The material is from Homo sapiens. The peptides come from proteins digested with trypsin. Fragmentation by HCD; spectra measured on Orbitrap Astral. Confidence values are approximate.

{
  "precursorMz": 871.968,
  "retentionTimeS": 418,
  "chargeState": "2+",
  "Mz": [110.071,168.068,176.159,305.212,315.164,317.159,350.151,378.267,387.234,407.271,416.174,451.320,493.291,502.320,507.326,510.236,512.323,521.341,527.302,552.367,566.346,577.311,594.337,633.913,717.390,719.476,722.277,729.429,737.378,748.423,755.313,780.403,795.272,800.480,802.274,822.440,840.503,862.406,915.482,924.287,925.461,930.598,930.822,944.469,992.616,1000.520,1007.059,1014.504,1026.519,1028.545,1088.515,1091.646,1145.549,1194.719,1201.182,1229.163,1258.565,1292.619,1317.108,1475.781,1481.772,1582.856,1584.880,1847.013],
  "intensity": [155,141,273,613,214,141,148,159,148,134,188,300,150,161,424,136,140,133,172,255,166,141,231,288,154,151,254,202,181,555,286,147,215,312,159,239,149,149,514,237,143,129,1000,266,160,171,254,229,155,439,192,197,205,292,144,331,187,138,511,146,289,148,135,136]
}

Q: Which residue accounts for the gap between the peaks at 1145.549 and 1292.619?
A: The two peaks differ by 147.070; this matches phenylalanine (F), residue mass 147.068.

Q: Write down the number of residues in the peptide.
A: 10 residues.

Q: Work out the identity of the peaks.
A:
- 451.320: y_1 +K(+304.21)
- 729.429: y_3 +MF
- 800.480: y_4 +A
- 493.291: b_2 +(+304.21)-TS
- 594.337: b_3 +T
- 780.403: b_5 +AD
- 1014.504: b_7 +YA
- 1145.549: b_8 +M
- 1292.619: b_9 +F
- 925.461: b_6-H2O
- 378.267: a_1
- 566.346: a_3
- 305.212: intact tag

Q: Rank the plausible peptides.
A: (+304.21)-TSTADYAMFK(+304.21) [near certain]

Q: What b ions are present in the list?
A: b2, b3, b5, b7, b8 and b9.

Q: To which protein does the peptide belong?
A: Fibrinogen gamma chain (FGG, P02679), residues 283 to 292.